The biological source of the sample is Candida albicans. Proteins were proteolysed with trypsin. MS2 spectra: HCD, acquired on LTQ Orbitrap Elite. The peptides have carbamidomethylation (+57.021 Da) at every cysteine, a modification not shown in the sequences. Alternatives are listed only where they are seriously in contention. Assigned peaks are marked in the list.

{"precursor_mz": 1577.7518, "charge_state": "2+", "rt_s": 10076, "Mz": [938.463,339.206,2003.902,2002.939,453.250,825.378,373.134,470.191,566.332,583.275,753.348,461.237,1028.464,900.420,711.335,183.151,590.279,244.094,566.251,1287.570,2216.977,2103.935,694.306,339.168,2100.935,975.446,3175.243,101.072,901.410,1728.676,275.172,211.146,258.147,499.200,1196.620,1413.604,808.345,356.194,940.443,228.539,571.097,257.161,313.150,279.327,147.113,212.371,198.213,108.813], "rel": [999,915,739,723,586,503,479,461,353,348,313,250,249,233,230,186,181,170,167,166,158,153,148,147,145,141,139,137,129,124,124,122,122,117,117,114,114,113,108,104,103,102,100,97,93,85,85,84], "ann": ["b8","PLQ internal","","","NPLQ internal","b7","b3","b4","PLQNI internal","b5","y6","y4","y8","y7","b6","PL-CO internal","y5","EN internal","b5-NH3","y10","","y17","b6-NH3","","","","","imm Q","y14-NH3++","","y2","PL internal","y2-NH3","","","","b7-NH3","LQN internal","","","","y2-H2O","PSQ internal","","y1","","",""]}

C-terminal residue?
K = lysine.

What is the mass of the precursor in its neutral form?
The calculation (m/z − 1.00728) × 2 returns 3153.489 Da.

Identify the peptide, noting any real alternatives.
[+42.0106]-SENPLQNILTPSQFQQCVQFYEADQK, confident

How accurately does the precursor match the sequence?
Calc. m/z 1577.7429, error +5.6 ppm.

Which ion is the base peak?
That peak, m/z 938.463, is b8: the first 8 residues (SENPLQNI), charge 1+.

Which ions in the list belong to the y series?
y1, y2, y4, y5, y6, y7, y8, y10 and y17.